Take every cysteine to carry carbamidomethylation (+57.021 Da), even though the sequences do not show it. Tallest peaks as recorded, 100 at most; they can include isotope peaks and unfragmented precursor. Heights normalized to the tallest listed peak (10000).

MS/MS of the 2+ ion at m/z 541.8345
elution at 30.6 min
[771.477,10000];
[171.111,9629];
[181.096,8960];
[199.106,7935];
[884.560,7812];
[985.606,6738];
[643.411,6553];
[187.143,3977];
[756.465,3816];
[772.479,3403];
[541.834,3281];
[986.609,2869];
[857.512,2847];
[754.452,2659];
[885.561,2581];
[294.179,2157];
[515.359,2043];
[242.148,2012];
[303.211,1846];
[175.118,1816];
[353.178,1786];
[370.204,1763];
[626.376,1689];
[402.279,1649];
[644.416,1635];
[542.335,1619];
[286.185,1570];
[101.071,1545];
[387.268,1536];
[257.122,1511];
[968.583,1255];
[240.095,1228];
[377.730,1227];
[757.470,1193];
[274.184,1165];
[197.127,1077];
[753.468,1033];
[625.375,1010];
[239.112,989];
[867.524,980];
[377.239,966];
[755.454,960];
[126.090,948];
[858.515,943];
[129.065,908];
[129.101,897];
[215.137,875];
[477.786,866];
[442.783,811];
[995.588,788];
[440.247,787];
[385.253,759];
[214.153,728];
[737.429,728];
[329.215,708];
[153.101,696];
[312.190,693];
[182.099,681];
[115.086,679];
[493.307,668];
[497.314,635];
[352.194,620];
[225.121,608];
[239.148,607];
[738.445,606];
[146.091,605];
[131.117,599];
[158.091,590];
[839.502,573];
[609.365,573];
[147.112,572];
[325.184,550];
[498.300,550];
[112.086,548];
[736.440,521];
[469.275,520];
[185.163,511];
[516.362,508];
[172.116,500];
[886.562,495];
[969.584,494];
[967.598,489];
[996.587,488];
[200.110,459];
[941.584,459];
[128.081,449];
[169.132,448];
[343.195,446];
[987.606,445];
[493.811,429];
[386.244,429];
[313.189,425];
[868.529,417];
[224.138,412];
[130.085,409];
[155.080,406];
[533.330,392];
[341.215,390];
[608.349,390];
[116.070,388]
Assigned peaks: 147.112 (y1+ +K), 303.211 (y2+ +R), 402.279 (y3+ +V), 515.359 (y4+ +L), 771.477 (y6+ +QQ), 386.244 (y6++), 884.560 (y7+ +I), 442.783 (y7++), 985.606 (y8+ +T), 493.307 (y8++), 199.106 (b2+ +PT), 312.190 (b3+ +I), 440.247 (b4+ +Q), 129.101 (y1-H2O+), 130.085 (y1-NH3+), 286.185 (y2-NH3+), 385.253 (y3-NH3+), 754.452 (y6-NH3+), 377.730 (y6-NH3++), 967.598 (y8-H2O+), 968.583 (y8-NH3+), 181.096 (b2-H2O+), 294.179 (b3-H2O+), 171.111 (a2+), 541.834 (precursor++), 187.143 (int. TI-CO), 197.127 (int. TI-H2O), 214.153 (int. IQ-CO), 215.137 (int. TI), 242.148 (int. IQ), 257.122 (int. QQ), 325.184 (int. TIQ-H2O), 341.215 (int. QLV), 343.195 (int. TIQ), 370.204 (int. IQQ), 469.275 (int. QQLV), 497.314 (int. QLVR), 101.071 (imm. Q), 112.086 (imm. R-NH3), 172.116 (a2+ iso1), 182.099 (b2-H2O+ iso1), 200.110 (b2+ iso1), 493.811 (y8++ iso1), 516.362 (y4+ iso1), 542.335 (precursor++ iso1), 755.454 (y6-NH3+ iso1), 772.479 (y6+ iso1), 885.561 (y7+ iso1), 886.562 (y7+ iso2), 969.584 (y8-NH3+ iso1), 986.609 (y8+ iso1), 987.606 (y8+ iso2)
Ranked matches:
1. PTIQQLVRK - 99%
Elemental formula: C48H87N15O13; Theoretical neutral mass: 1081.6608 Da; Mass error: -5.8 ppm; Intensity explained: 69%; Bonds covered: 8 of 8; Protein: Small ribosomal subunit protein uS12 (rpsL, P0A4A3); Protein positions: 2-10; Order not shown by the fragments: none

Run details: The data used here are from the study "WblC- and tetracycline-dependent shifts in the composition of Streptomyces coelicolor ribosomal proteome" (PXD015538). Organism: Streptomyces coelicolor A3(2). Sample conditions: strain: A3(2); material: 70S ribosome fraction; genotype: wild type; treatment: untreated. enzyme=trypsin. Instrument and fragmentation method: Q Exactive, HCD.